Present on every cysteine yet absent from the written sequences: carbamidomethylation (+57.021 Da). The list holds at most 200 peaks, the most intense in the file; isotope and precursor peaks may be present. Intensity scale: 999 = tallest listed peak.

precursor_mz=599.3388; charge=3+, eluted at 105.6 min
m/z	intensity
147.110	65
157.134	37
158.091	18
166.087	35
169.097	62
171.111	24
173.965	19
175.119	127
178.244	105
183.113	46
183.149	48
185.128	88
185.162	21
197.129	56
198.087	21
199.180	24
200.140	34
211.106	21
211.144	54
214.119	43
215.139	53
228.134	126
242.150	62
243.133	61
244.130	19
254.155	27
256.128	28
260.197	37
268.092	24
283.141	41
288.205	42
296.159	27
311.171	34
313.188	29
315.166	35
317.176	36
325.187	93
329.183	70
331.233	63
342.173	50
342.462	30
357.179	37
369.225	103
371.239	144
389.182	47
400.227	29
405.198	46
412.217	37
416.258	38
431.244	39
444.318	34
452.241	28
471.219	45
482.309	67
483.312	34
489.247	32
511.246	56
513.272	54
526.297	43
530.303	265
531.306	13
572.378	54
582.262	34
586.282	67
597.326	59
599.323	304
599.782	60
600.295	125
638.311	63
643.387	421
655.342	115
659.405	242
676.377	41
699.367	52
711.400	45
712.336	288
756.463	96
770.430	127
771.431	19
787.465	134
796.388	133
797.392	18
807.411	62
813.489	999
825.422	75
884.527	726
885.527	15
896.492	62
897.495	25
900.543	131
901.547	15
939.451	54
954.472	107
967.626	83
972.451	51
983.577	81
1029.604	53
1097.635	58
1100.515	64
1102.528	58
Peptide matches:
1. LNSSSPLNVAGLLNQLR (prob. 99%)
Mods: none
Chemical formula: C77H134N24O25
Monoisotopic mass: 1794.9952 Da
Precursor error: -0.3 ppm
Intensity explained: 45%
Neutral mass: 1794.995 Da
Annotated peaks:
158.091: y1-NH3+
171.111: internal VA
175.119: y1+
183.149: internal PL-CO
200.140: a2+
211.106: b2-NH3+
211.144: internal PL
228.134: b2+
242.150: internal QL
288.205: y2+
315.166: b3+
325.187: internal PLN
412.217: internal SPLN
416.258: y3+
471.219: b5-H2O+
513.272: y4-NH3+
530.303: y4+
531.306: y4+ isotope
586.282: b6+
643.387: y5+
699.367: b7+
756.463: y6+
796.388: b8-NH3+
797.392: b8-NH3+ isotope
813.489: y7+
884.527: y8+
885.527: y8+ isotope
1097.635: y10+
Another precursor seems to contribute: NVQALEIELQSQLALK [z=3] - b2+ 214.119, y2+ 260.197, y3+ 331.233, y4+ 444.318, b5+ 526.297, y5+ 572.378, b6+ 655.342, y6+ 659.405, y7+ 787.465

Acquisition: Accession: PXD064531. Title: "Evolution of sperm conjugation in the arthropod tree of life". Digestion enzyme: trypsin. Mass spectrometer: Orbitrap Fusion Lumos.